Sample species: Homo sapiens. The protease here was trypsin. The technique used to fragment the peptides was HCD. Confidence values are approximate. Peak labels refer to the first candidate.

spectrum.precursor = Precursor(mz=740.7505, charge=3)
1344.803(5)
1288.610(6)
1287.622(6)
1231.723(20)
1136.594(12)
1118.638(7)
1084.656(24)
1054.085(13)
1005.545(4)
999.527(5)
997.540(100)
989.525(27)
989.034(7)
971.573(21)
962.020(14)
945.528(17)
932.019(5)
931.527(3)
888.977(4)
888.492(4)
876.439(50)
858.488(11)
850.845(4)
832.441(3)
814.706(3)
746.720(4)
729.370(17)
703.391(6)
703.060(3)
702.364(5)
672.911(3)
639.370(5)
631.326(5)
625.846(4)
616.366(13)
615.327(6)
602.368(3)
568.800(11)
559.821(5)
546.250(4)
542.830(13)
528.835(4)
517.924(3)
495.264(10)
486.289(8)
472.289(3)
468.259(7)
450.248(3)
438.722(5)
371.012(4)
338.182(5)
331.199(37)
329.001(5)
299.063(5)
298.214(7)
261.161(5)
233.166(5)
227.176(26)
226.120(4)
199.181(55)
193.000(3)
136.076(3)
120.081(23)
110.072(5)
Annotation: [(997.54, "y17^2"), (199.18, "a2"), (876.44, "y7"), (331.20, "y3"), (989.53, "y8"), (227.18, "b2"), (1084.66, "b10"), (120.08, "F immonium"), (971.57, "b9"), (1231.72, "b11"), (729.37, "y6"), (945.53, "b16^2"), (962.02, "y16^2"), (542.83, "b10^2"), (1054.09, "y18^2"), (616.37, "b11^2"), (1136.59, "y9"), (568.80, "y9^2"), (858.49, "b8"), (495.26, "y8^2"), (486.29, "b9^2"), (989.03, "y17-17^2"), (468.26, "y4"), (298.21, "b3"), (703.39, "y18^3 isotope"), (615.33, "y5"), (438.72, "y7^2"), (1344.80, "b12"), (233.17, "int. LF-28"), (261.16, "int. LF"), (110.07, "H immonium"), (888.49, "y15^2"), (226.12, "y4-17^2"), (546.25, "int. FNFH"), (703.06, "y18^3"), (672.91, "b12^2"), (450.25, "y4-18")]
Top hit: IIAFERAGLLFIFNFHPSK
Confidence: very strong, 99%
Other contenders: none in contention
Matched intensity: 84%
Neutral mass: 2219.230 Da
Stretches of unproven order: E5-G8, P17-K19